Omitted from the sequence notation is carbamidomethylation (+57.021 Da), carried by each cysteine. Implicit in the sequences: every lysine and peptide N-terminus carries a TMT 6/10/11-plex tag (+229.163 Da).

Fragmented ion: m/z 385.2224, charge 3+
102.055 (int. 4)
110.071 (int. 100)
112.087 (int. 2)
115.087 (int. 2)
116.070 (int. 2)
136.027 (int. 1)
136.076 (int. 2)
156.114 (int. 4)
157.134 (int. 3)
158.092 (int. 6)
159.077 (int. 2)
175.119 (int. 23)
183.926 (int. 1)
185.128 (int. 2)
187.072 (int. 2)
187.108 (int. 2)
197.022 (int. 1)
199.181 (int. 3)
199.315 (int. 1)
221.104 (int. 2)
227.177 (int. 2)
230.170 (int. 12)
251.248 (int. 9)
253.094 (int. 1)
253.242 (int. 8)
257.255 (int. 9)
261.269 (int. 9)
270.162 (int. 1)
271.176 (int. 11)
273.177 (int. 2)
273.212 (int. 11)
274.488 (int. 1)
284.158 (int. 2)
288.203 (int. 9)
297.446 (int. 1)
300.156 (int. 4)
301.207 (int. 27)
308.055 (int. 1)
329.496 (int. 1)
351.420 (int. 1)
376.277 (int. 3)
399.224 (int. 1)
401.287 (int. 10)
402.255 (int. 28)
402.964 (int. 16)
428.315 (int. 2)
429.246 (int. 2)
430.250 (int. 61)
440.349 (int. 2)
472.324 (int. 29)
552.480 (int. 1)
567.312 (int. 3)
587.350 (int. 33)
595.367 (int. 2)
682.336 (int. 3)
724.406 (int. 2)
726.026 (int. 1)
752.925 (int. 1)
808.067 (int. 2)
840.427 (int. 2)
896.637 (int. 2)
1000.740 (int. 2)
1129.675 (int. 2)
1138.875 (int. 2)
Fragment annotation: 175.119 -> y1 +R; 288.203 -> y2 +L; 401.287 -> y3 +L; 472.324 -> y4 +A; 587.350 -> y5 +D; 724.406 -> y6 +H; 301.207 -> b1 +A; 430.250 -> b2 +E; 567.312 -> b3 +H; 284.158 -> b3++; 682.336 -> b4 +D; 158.092 -> y1-NH3; 271.176 -> y2-NH3; 273.212 -> a1; 402.255 -> a2; 157.134 -> int(AL-CO); 159.077 -> int(DA-CO); 185.128 -> int(AL); 187.072 -> int(DA); 199.181 -> int(LL-CO); 227.177 -> int(LL); 253.094 -> int(HD); 300.156 -> int(DAL); 102.055 -> immonium E; 110.071 -> immonium H; 112.087 -> immonium R-NH3; 230.170 -> whole tag
Proposed sequence: AEHDALLR
Probability correct: 99%
Close rivals: -
Precursor error: -0.0 ppm
Explained intensity: 79%
Neutral mass: 1152.645 Da
Order not shown by the fragments: none

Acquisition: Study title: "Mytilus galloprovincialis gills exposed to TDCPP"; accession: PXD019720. Species sampled: Mytilus galloprovincialis. Experimental condition: run type: fraction series; material: gills; mixed conditions: control, solvent control (acetone) and TDCPP 10 µg/L at 7 and 28 days; extract: high pH reversed-phase peptide fraction; fraction: fraction 2. The proteins had been digested by trypsin. MS used: LTQ Orbitrap Elite.